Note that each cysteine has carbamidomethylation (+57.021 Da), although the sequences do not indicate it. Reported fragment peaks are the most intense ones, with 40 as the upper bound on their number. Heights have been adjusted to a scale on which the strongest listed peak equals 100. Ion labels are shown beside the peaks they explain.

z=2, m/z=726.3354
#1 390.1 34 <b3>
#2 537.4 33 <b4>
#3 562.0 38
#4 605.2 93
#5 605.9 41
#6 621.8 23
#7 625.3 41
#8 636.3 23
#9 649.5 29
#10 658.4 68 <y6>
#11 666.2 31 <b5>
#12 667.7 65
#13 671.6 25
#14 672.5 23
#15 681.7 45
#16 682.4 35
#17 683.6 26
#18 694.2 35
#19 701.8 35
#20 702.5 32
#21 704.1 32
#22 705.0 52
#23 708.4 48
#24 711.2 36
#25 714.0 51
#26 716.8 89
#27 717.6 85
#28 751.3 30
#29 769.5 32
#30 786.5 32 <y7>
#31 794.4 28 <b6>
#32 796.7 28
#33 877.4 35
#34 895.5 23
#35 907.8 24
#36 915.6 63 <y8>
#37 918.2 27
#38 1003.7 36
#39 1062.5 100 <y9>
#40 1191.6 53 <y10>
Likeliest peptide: M[+15.9949]LEFEQGFNHLA - very strong
Modified residues: oxidation on M1
Chemical formula: C65H94N16O20S
Error: +0.8 ppm
Explained intensity: 26%
Backbone bonds with an ion: 5 of 11
Peptide ends: one end was not made by the enzyme

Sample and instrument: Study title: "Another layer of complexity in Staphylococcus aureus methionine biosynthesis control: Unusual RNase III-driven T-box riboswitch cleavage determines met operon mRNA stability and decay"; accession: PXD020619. The sample comes from Staphylococcus aureus subsp. aureus str. Newman. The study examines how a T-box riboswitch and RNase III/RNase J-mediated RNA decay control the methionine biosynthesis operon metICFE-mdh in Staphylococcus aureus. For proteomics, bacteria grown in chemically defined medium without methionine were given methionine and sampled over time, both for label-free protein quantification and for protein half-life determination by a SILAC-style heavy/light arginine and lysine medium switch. Glass-bead lysis, TCEP reduction, iodoacetamide alkylation, tryptic in-solution digest, C18 ZipTip desalting; nanoLC (20 cm C18, 180 min acetonitrile gradient) on Orbitrap Elite/Velos Pro, full scan at 60,000 resolution, top-20 CID MS/MS in ion trap. Experimental condition: strain: Newman; material: cells; medium: chemically defined medium without methionine; treatment: methionine addition after methionine deprivation; dose: 10 mM methionine; time: 240 min after methionine addition; method: Orbitrap Elite, label-free. Cleaved with trypsin. Which fragmentation method? CID. MS2 resolution: low (0.5 m/z tolerance).